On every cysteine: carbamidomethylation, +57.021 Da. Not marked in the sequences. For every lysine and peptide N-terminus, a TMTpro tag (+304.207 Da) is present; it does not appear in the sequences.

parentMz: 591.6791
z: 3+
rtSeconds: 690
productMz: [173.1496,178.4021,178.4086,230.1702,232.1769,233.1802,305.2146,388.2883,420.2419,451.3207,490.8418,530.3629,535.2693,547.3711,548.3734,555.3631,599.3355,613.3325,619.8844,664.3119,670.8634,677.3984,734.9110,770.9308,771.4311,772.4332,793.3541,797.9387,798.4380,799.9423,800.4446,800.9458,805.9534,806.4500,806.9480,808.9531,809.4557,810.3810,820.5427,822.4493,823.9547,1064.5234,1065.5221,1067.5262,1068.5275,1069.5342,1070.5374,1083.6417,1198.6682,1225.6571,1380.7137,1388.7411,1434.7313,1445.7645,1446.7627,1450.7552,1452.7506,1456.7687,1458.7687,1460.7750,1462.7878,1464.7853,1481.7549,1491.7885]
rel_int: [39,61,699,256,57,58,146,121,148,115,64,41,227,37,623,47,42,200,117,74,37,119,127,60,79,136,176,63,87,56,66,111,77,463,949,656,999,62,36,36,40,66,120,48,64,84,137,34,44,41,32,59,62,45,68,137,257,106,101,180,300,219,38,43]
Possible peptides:
  DDEEKPK (firm)
Modified residues: only the fixed ones | Chemical formula: C59[13C]21H132N12[15N]6O25 | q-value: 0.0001 | Measured neutral mass: 1772.015 Da | Stretches of unproven order: none
Explained peaks: tag ion 305.2146 | b1 420.2419 | y1 451.3207 | y3++ 490.8418 | y2-H2O 530.3629 | b2 535.2693 | y2 548.3734 | y4++ 555.3631 | b5++ 613.3325 | y5++ 619.8844 | b3 664.3119 | y6++ 677.3984 | b4 793.3541 | b5 1225.6571

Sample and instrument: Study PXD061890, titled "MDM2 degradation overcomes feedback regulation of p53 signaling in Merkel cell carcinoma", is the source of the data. Taxon: Homo sapiens. Cleavage enzyme: trypsin. Run on Orbitrap Fusion Lumos, fragmented with HCD.